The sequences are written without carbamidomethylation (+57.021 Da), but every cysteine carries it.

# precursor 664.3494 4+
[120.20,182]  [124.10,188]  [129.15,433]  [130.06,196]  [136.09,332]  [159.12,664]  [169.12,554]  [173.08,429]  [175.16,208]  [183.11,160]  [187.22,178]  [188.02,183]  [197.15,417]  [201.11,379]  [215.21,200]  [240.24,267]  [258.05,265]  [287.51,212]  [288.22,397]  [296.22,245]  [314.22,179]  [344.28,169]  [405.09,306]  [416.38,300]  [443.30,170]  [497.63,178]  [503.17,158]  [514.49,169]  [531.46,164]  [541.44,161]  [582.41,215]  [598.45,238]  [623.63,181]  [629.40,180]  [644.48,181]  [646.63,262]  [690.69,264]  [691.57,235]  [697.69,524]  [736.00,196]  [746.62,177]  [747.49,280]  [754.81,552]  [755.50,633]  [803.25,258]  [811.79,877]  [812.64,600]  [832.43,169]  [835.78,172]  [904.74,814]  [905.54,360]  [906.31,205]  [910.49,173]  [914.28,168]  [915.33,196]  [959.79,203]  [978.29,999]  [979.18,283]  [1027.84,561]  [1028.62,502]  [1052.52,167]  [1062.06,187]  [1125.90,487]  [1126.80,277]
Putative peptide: LSGM(ox)PVVFWLDTERPHEVELRK
Confidence in the match: 99%
Monoisotopic mass: 2653.3686 Da
Precursor error: -0.1 ppm
Bond coverage: 13 of 21
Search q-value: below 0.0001
Source protein: Isocitrate dehydrogenase [NADP] (MSMEG_1654, A0QSZ3)
Residues: 482-503
Species: Mycolicibacterium smegmatis
Precursor neutral mass: 2653.368 Da
Order not fixed by the main ion series: L1-S2, P5-V6, T12-E13, R14-P15, H16-E17, V18-E19, L20-K22
Ion assignments:
y15(2+) 978.29
y13(2+) 811.79
y14(2+) 904.74
W immonium 159.12
y16(2+) 1027.84
y12(2+) 754.81
y11(2+) 697.69
y18(2+) 1125.90
y1-18 129.15
a2 173.08
b2 201.11
b4 405.09
y3 416.38
b3 258.05
y9(2+) 582.41
F immonium 120.20
y5 644.48
b13(2+) or y12-17(2+) 746.62
y7 910.49
y13(3+) 541.44
b2-18 183.11

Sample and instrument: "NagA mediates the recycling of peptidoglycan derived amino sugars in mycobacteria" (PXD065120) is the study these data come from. Species: Mycolicibacterium smegmatis. Sample details: material: whole cells; medium: Middlebrook 7H9; time: mid-exponential phase (OD600 0.8); genotype: wild type. Enzyme: trypsin. Instrument for these spectra: Orbitrap Fusion. Fragments were measured at unit resolution, so match them within 0.5 m/z.